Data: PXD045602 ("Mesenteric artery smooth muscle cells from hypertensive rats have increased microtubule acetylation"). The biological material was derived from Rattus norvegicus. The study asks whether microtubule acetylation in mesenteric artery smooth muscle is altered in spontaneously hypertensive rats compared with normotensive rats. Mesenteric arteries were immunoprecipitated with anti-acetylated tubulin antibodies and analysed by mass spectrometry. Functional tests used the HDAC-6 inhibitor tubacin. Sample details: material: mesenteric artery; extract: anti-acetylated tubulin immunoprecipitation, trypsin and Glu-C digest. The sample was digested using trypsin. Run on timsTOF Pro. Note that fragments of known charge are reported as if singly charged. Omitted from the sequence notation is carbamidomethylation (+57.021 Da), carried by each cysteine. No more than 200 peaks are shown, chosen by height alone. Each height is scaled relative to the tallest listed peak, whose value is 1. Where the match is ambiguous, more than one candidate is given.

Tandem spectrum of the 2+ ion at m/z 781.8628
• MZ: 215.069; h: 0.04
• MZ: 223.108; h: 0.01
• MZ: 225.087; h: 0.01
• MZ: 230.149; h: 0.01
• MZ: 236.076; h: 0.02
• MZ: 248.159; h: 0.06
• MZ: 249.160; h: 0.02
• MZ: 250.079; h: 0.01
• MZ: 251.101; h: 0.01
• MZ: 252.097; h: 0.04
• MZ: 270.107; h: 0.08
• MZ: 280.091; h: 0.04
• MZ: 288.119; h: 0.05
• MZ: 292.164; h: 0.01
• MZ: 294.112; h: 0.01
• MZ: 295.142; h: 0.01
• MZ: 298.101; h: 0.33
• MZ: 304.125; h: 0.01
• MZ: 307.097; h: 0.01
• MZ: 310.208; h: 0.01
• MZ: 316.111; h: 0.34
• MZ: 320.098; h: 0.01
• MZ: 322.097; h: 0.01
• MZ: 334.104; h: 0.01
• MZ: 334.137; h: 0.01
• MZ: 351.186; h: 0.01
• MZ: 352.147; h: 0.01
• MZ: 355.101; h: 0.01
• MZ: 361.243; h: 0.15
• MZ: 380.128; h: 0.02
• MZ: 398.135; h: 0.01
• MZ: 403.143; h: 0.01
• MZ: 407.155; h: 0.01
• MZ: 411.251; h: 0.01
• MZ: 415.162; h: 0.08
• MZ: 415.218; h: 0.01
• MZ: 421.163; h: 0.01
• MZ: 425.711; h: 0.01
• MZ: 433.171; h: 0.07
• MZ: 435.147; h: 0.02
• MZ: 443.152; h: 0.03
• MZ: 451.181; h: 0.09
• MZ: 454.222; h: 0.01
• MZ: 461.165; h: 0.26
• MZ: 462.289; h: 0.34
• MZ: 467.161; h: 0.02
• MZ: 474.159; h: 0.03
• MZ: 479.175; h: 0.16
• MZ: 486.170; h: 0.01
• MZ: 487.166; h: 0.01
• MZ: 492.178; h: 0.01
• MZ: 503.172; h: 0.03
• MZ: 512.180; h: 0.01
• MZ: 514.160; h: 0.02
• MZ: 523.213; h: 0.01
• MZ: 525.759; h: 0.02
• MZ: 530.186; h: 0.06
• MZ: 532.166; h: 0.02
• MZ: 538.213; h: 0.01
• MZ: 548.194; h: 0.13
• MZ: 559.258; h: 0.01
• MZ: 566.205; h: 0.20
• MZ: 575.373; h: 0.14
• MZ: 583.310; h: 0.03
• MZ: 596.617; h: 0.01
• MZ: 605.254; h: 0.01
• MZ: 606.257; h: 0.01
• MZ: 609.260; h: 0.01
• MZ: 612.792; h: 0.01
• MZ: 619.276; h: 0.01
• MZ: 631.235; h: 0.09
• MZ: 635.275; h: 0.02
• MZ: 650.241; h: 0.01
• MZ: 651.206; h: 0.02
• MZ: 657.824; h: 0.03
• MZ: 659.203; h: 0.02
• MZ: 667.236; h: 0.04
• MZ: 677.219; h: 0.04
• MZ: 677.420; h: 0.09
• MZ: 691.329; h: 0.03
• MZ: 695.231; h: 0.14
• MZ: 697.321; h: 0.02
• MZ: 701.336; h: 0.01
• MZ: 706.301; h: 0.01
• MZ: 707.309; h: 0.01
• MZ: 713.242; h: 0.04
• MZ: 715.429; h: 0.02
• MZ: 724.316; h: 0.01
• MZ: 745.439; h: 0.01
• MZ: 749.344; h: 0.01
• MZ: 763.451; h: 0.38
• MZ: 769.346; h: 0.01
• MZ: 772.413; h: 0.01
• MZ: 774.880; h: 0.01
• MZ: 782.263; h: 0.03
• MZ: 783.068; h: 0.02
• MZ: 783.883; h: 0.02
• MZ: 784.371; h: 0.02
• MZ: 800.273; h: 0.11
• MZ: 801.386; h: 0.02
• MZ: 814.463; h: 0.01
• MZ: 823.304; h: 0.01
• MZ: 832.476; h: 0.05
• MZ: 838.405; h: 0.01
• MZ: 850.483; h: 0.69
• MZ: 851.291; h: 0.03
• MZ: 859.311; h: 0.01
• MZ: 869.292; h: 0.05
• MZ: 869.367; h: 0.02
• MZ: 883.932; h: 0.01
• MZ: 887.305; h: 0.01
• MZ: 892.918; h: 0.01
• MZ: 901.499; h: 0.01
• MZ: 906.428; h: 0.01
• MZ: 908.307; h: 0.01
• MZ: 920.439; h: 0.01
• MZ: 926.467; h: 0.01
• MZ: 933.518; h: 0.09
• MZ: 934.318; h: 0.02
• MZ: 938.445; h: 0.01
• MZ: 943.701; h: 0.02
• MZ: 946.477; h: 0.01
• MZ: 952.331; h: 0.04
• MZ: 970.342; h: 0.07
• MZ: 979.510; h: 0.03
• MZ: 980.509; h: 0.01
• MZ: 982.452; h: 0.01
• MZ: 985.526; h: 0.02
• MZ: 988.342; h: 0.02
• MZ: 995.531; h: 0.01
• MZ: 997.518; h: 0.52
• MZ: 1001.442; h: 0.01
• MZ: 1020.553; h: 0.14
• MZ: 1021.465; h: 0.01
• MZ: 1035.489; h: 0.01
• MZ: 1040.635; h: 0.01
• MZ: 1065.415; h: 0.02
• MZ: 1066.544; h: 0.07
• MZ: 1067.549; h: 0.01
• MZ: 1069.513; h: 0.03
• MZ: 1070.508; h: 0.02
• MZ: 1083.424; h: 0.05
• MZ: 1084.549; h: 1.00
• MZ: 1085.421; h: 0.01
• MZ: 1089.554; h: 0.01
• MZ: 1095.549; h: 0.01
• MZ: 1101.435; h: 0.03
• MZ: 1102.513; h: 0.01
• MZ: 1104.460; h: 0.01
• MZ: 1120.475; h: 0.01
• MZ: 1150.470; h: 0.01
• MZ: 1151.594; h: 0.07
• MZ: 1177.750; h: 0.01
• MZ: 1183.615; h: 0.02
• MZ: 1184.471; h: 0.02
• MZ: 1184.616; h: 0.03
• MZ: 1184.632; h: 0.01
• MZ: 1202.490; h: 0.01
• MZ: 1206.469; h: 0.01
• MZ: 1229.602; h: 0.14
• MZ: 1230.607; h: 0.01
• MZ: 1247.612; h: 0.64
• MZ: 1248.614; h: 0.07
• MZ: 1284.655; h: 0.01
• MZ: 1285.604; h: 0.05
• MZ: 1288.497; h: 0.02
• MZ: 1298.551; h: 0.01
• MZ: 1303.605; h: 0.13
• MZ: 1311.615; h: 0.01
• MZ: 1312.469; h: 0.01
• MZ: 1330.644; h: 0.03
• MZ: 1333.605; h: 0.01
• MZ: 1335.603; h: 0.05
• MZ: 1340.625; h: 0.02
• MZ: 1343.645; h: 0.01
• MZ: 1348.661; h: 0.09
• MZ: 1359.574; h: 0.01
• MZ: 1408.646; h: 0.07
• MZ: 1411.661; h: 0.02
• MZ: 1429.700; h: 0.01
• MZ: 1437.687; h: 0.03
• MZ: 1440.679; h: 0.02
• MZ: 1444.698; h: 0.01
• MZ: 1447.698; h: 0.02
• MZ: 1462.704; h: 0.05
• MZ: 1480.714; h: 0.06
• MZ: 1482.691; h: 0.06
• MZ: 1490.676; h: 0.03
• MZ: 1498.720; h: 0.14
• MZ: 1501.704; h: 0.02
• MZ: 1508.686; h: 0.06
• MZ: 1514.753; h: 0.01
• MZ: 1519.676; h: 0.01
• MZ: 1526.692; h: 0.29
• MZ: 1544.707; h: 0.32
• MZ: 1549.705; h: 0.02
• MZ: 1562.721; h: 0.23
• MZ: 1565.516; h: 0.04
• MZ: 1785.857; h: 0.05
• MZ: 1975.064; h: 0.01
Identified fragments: 230.15 -> y2-18 | 248.16 -> y2 | 249.16 -> y2+i | 334.10 -> int S[+27.9949]MS | 334.14 -> int STY-18 | 352.15 -> int STY | 361.24 -> y3 | 407.16 -> int MSST | 462.29 -> y4 | 575.37 -> y5 | 695.23 -> b6-18 | 713.24 -> b6 | 745.44 -> y7-18 | 763.45 -> y7 | 800.27 -> b7 | 832.48 -> y8-18 | 850.48 -> y8 | 859.31 -> a8 | 869.29 -> b8-18 | 887.31 -> b8 | 970.34 -> b9-18 | 988.34 -> b9 | 1083.42 -> b10-18 | 1101.44 -> b10 | 1184.47 -> b11-18 | 1202.49 -> b11 | 1343.65 -> y12-17 | 1447.70 -> y13 | 1562.72 -> precursor
Candidates:
1. DSTYS[+27.9949]MSSTLTLTK [very low, 35%]
2. DS[+27.9949]TYSMSSTLTLTK [very low, 30%]
3. DST[+27.9949]YSMSSTLTLTK [very low, 20%]